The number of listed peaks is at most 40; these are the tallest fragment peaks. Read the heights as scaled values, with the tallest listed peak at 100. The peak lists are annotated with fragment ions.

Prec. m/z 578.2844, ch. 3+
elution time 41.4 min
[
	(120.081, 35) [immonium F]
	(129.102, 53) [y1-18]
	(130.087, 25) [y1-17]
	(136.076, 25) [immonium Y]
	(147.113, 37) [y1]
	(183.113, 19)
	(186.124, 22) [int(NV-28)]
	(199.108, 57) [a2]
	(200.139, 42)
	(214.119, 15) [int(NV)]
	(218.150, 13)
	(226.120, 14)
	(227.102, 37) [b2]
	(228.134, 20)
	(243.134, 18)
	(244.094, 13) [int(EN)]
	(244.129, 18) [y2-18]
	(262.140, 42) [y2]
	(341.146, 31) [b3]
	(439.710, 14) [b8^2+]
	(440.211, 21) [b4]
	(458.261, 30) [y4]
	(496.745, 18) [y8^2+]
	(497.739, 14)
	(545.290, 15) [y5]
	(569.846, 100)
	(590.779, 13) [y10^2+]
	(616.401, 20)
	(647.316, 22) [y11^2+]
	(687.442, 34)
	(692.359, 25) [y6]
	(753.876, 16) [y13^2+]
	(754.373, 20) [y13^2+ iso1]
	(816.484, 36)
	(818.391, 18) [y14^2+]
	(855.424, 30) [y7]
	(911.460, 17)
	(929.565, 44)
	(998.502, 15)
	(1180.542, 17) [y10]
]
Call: PENVIGMHYFSPVDK [very strong]
PTMs: none
Chemical formula: C79H117N19O23S
Share of listed intensity explained: 62%
Bonds covered: 12 of 14
Neutral mass: 1731.831 Da
Order taken from the database: G6-M7, P12-V13

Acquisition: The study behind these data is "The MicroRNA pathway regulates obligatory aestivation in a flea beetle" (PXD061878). This one is from Psylliodes chrysocephalus. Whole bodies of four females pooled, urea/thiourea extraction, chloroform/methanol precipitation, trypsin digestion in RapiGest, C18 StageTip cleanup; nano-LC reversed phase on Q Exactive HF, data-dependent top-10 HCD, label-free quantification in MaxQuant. Experimental condition: material: whole body, adult females (pool of 4). Cleaved with trypsin. The method of fragmentation was HCD.